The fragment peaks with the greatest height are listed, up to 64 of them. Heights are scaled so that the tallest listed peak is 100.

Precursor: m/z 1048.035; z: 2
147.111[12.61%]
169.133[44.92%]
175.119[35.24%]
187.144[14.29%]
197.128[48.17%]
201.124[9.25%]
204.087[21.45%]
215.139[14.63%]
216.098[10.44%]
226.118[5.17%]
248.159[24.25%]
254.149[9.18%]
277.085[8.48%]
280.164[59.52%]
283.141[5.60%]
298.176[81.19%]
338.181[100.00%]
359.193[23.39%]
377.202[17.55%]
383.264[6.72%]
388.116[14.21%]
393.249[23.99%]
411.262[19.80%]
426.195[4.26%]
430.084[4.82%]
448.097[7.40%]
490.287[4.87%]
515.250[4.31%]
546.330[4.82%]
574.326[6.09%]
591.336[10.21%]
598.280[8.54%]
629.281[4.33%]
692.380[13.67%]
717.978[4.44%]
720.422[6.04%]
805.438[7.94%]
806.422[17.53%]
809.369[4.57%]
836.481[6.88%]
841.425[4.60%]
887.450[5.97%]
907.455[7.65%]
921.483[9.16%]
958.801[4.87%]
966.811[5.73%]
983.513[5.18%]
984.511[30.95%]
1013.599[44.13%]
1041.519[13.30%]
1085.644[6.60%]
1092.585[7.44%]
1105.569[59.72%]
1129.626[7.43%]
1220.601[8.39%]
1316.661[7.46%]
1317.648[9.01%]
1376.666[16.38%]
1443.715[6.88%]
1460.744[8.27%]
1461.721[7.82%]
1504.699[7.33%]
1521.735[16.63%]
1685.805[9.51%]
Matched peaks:
- 147.111: y1+ +K
- 248.159: y2+ +T
- 377.202: y3+ +E
- 490.287: y4+ +I
- 591.336: y5+ +T
- 692.380: y6+ +T
- 806.422: y7+ +N
- 1105.569: y10+ +PTT
- 1521.735: y14+
- 197.128: b2+ +PV
- 298.176: b3+ +T
- 411.262: b4+ +I
- 574.326: b5+ +Y
- 359.193: y3-H2O+
- 280.164: b3-H2O+
- 393.249: b4-H2O+
- 169.133: a2+
- 383.264: a4+
- 546.330: a5+
- 187.144: internal-TI-CO
- 201.124: internal-VT
- 215.139: internal-TI
- 216.098: internal-TN
Plausible peptides: {"PVTIYSTNNPTTNTTIETK": "99%"}
PTMs: none
Molecular formula: C90H147N23O34
Calculated monoisotopic mass: 2094.0481 Da
Bond coverage: 12 of 18
Observed mass: 2094.055 Da
Order not shown by the fragments: P1-V2, S6-N9, P10-T12

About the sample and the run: The sample was sourced from Schistosoma mansoni. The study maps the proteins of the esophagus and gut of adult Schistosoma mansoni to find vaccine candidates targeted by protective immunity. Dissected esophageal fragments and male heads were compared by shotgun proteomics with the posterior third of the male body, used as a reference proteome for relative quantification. The sample: material: male posterior third (back end); time: adult, 45 days after mouse infection; sex: male. The enzyme used for digestion was trypsin.